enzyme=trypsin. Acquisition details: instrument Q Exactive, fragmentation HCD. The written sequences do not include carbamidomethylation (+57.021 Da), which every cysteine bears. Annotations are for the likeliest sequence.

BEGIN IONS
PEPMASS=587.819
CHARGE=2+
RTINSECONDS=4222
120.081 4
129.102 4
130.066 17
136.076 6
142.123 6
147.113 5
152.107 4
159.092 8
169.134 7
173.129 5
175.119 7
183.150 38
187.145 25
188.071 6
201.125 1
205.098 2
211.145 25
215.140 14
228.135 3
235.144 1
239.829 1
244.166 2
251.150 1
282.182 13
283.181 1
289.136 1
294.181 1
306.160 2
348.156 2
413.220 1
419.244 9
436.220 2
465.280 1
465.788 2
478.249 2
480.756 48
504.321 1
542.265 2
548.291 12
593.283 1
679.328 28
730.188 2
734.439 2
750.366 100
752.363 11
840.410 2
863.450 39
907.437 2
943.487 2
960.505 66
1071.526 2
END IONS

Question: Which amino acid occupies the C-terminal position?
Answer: R, arginine.

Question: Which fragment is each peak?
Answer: 750.366 -> y6; 960.505 -> y8; 480.756 -> y8^2+; 863.450 -> y7; 183.150 -> int PL-CO; 679.328 -> y5; 211.145 -> int PL; 187.145 -> a2; 215.140 -> b2; 282.182 -> int PLA; 548.291 -> y4; 419.244 -> y3; 175.119 -> y1; 542.265 -> int PLAME; 413.220 -> int PLAM; 294.181 -> b3-H2O

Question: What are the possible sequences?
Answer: LTPLAMEMLR
Match confidence: almost certain, 98%
Competing matches: n/a

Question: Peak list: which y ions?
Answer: y1, y3, y4, y5, y6, y7 and y8.

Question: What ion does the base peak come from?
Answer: m/z 750.366 is due to y6, that is, the last 6 residues (AMEMLR), charge 1+.